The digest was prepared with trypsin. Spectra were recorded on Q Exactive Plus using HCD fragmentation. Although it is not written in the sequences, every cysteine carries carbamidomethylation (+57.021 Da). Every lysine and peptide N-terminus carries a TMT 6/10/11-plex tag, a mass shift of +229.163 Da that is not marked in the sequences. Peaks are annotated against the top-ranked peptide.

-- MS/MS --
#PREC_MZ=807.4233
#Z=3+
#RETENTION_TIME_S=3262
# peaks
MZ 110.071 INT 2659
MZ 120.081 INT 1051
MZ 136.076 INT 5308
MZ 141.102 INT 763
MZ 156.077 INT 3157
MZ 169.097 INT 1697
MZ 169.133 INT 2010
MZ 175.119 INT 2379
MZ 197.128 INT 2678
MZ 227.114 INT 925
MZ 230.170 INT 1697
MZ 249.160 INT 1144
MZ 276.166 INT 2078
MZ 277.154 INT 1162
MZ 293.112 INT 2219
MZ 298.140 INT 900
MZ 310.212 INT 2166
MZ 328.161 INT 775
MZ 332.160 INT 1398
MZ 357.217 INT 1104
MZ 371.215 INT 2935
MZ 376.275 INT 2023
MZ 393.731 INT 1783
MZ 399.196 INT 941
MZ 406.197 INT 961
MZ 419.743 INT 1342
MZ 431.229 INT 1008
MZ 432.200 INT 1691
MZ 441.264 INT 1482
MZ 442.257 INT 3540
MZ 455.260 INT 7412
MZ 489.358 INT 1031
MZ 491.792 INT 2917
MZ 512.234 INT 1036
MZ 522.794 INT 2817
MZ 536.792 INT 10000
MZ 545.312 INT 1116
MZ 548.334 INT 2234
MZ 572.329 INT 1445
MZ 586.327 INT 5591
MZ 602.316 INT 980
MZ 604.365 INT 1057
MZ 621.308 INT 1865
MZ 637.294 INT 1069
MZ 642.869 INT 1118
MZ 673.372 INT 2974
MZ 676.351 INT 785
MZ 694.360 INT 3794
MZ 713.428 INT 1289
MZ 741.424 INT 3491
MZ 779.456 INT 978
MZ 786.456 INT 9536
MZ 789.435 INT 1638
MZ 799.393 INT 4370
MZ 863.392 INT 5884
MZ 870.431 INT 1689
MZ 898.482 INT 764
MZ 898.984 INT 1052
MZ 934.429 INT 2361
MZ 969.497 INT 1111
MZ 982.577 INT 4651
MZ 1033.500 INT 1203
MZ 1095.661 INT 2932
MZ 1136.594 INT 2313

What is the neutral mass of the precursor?
2419.248 Da, obtained as 3 × (m/z − 1.00728).

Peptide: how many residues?
The peptide is 19 residues long.

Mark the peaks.
* 175.119 = y1
* 637.294 = y5
* 863.392 = y7
* 432.200 = y7^2
* 934.429 = y8
* 1033.500 = y9
* 545.312 = b3
* 673.372 = b4
* 786.456 = b5
* 982.577 = b7
* 1095.661 = b8
* 799.393 = y7-CH4SO
* 870.431 = y8-CH4SO
* 969.497 = y9-CH4SO
* 298.140 = APE internal
* 310.212 = LPV internal
* 406.197 = LYE internal
* 602.316 = PVLYE internal
* 136.076 = Y immonium
* 230.170 = cleaved tag

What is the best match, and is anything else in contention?
#1 SLDQLPVLYEVAPESLM(+15.99)DR	0.99

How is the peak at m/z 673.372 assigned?
Assignment for m/z 673.372: b4, i.e. the first 4 residues (SLDQ), charge 1+.